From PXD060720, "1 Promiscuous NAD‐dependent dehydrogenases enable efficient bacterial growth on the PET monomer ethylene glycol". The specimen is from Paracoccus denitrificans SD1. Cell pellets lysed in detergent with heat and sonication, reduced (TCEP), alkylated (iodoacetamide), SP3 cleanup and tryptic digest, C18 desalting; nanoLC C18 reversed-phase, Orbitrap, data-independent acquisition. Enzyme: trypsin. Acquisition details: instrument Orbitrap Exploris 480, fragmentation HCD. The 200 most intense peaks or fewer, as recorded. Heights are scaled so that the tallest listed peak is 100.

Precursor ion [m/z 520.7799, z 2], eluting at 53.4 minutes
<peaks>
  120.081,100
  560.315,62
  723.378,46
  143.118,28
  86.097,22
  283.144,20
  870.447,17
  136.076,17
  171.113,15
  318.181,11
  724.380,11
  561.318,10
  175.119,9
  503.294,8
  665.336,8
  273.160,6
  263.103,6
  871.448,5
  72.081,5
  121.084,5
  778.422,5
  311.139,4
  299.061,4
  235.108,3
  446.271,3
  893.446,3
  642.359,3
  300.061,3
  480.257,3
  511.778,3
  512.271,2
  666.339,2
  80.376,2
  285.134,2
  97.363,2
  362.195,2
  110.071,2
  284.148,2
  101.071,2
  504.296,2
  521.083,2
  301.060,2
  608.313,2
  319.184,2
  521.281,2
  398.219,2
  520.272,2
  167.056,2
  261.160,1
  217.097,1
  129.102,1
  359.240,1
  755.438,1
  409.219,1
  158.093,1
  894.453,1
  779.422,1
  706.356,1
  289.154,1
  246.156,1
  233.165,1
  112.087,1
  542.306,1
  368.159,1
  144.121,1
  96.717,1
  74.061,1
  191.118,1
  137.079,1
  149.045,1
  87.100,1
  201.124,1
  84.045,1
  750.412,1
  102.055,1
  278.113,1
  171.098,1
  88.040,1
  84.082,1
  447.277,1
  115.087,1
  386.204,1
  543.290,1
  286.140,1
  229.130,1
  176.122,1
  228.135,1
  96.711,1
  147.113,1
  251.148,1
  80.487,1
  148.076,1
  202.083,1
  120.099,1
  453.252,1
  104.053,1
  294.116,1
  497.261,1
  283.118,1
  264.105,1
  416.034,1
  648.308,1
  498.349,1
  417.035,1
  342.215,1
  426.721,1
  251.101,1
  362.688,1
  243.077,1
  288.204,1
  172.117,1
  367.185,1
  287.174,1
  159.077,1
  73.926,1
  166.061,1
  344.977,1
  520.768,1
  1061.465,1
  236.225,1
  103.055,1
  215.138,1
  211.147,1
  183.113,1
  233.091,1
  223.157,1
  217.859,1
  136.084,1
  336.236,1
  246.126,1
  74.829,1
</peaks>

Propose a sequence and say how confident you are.
GLFYGGSLAR
Assignment confidence: near certain, 99%

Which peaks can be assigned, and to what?
86.097 (immonium L/I) | 87.100 (immonium L/I M+1) | 112.087 (immonium R-NH3) | 120.081 (immonium F) | 121.084 (immonium F M+1) | 136.076 (immonium Y) | 137.079 (immonium Y M+1) | 143.118 (a2) | 144.121 (a2 M+1) | 158.093 (y1-NH3) | 171.113 (b2) | 172.117 (b2 M+1) | 175.119 (y1) | 176.122 (y1 M+1) | 183.113 (internal SL-H2O) | 201.124 (internal SL) | 202.083 (internal GGS) | 229.130 (y2-NH3) | 233.165 (internal LF-CO) | 246.156 (y2) | 261.160 (internal LF) | 278.113 (internal YGG) | 283.144 (internal FY-CO) | 284.148 (internal FY-CO M+1) | 311.139 (internal FY) | 318.181 (b3) | 319.184 (b3 M+1) | 342.215 (y3-NH3) | 359.240 (y3) | 362.195 (y7^2+) | 368.159 (internal FYG) | 426.721 (y8-H2O^2+) | 446.271 (y4) | 447.277 (y4 M+1) | 503.294 (y5) | 504.296 (y5 M+1) | 511.778 (prec-H2O^2+) | 512.271 (prec-NH3^2+) | 542.306 (y6-H2O) | 543.290 (y6-NH3) | 560.315 (y6) | 561.318 (y6 M+1) | 706.356 (y7-NH3) | 723.378 (y7) | 724.380 (y7 M+1) | 870.447 (y8) | 871.448 (y8 M+1)

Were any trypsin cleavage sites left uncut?
There are none.